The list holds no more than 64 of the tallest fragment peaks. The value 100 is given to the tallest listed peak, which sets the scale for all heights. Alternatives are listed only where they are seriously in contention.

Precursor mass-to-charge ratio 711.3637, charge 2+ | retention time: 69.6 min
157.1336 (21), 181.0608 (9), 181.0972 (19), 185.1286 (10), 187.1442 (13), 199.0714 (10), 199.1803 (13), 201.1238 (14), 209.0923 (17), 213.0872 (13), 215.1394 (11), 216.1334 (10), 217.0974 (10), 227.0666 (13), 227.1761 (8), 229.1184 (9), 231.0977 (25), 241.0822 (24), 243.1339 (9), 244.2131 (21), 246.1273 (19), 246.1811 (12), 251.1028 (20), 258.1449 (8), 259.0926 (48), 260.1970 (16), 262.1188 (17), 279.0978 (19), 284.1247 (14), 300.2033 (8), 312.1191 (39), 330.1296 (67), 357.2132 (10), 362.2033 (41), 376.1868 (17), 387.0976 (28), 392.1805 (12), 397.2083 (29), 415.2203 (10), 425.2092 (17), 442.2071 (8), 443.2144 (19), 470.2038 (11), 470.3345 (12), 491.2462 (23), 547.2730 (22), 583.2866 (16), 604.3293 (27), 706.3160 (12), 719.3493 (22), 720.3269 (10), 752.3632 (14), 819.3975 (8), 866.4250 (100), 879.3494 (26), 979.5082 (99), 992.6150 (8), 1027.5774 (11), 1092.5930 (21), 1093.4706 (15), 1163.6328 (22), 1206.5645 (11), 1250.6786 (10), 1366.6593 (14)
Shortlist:
1) EEAIIFDIESQK 99%
Modified residues: none
Calculated monoisotopic mass: 1420.7086 Da
Mass error: +3.0 ppm
Matched intensity: 54%
Cleavages seen: 7 of 11
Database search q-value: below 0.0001
Source protein: Coatomer alpha subunit, putative (EHI_088090, A0A8U0WPY0)
Residues: 450-461
Observed mass: 1420.713 Da
Order not shown by the fragments: F6-D7, S10-K12
Fragment assignments: y3 362.20; y4 491.25; y5 604.33; y7 866.43; y8 979.51; y9 1092.59; y10 1163.63; b2 259.09; b3 330.13; b4 443.21; y2-NH3 258.14; b2-H2O 241.08; b3-H2O 312.12; a2 231.10; a4 415.22; int. AI-CO 157.13; int. AI 185.13; int. II-CO 199.18; int. DI-CO 201.12; int. IE-CO 215.14; int. II 227.18; int. DI 229.12; int. IE 243.13; int. IFD 376.19

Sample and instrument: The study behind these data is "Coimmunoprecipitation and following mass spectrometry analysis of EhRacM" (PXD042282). The sample is from Entamoeba histolytica HM-1:IMSS. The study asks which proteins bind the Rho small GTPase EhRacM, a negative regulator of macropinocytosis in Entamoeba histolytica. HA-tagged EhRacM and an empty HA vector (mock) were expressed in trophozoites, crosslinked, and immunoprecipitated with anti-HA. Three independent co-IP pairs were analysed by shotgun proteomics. Conditions of this sample: strain: HM-1:IMSS; material: trophozoites; genotype: HA-EhRacM overexpression; treatment: DSP crosslinking; medium: BIS medium; extract: anti-HA co-immunoprecipitation eluate. The proteins underwent trypsin digestion. Spectra from Orbitrap Fusion Lumos.